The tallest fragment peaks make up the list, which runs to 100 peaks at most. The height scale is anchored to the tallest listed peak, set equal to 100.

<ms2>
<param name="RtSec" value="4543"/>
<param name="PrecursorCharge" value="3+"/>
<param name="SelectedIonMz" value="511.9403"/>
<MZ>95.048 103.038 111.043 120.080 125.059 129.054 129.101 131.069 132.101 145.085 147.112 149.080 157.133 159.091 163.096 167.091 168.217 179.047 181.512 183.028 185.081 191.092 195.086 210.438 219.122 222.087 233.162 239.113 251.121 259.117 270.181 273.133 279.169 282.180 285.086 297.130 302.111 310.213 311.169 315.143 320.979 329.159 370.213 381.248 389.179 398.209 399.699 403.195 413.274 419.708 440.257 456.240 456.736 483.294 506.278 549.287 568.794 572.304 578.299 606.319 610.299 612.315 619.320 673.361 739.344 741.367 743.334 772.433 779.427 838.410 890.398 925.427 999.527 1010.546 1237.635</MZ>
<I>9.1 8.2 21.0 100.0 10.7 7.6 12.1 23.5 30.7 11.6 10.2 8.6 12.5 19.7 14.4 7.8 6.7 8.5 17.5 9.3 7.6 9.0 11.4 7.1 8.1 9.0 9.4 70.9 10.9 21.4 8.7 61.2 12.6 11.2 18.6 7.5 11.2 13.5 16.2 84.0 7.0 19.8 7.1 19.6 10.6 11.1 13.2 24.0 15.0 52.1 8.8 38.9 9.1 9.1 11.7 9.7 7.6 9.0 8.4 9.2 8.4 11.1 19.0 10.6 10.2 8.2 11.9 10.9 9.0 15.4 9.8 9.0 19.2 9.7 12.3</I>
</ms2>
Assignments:
- y1 +L, 132.101
- y2 +F, 279.169
- b2 +TH, 239.113
- b7++, 399.699
- b8++ +L, 456.240
- b9 +V, 1010.546
- b10++ +S, 549.287
- b11-H2O++, 568.794
- b12-H2O, 1237.635
- b12-H2O++, 619.320
- int PVHPEL, 673.361
- imm(F), 120.080
Top hit: THPVHPELVSGTFL
Confidence: high
Modifications: none; Error: +0.2 ppm; Explained intensity: 27%; Backbone bonds with an ion: 7 of 13; From protein: DNA replication licensing factor MCM6 (MCM6, Q14566); Organism: Homo sapiens; Neutral mass: 1532.799 Da; Termini: one end was not made by the enzyme; Order not fixed by the main ion series: T1-H2, P3-E7, G11-T12

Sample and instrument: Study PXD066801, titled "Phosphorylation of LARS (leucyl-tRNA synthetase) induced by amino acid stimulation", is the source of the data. The material is from Homo sapiens. Recorded for this sample: strain: HEK293T; material: cells; genotype: overexpression of FLAG-tagged LARS; extract: anti-FLAG affinity purification, in-gel digest of LARS band. The proteins had been digested by trypsin. Analysis was carried out on Orbitrap Eclipse.